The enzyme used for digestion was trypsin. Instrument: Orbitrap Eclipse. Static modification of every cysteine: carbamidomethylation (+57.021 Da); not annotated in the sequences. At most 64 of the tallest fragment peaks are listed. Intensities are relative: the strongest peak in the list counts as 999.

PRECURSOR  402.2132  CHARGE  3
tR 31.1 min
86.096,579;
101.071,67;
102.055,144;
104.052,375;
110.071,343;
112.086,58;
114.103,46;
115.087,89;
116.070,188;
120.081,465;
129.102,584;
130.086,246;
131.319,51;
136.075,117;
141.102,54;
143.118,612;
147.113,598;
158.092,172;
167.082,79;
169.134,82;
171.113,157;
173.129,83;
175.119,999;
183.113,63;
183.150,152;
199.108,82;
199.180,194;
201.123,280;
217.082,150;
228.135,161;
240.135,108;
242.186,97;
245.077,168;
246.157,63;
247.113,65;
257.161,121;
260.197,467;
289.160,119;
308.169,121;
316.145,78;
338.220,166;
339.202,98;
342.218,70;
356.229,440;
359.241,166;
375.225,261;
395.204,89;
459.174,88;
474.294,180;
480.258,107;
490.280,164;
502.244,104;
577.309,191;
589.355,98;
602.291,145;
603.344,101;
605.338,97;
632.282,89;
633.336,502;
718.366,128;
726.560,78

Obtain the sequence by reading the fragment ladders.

The precursor, m/z 402.2132 with charge state 3+, has neutral mass 1203.618 Da.

y series | from C-terminus | start H2O + H+ (19.018):
y1 147.113: +128.095 = K
y2 260.197: +113.084 = L/I
y3 375.225: +115.028 = D
y4 474.294: +99.069 = V
y5 603.344: +129.050 = E
y6 718.366: +115.022 = D
Remainder from the last y ion to MH+: 486.26 = a stretch that the mass alone does not identify

b ions, from the N-terminus, starting at a proton (1.007):
b2 257.161: +256.154 = possibly K + Q (order not shown)
b3 356.229: +99.068 = V
b5 602.291: +246.062 = possibly D + M (order not shown)

b 356.229 plus y 718.366 differs from the neutral mass plus two protons by 131.04 = M

Reading, N- to C-terminus: [gap 256.154]VMDEVDLK (unresolved stretches are given as masses). I and L are not distinguished.

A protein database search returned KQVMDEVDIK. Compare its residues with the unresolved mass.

256.154 Da is KQ, whose residues add up to 256.154.
Calculated mass 1203.617 Da; observed 1203.618 Da.

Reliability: 99%
Annotation:
147.113 → y1
260.197 → y2
375.225 → y3
474.294 → y4
603.344 → y5
718.366 → y6
257.161 → b2
356.229 → b3
602.291 → b5
129.102 → y1-H2O
130.086 → y1-NH3
242.186 → y2-H2O
240.135 → b2-NH3
120.081 → b2-H2O²⁺
338.220 → b3-H2O
339.202 → b3-NH3
459.174 → internal-DEVD
86.096 → imm L/I
101.071 → imm Q
102.055 → imm E
104.052 → imm M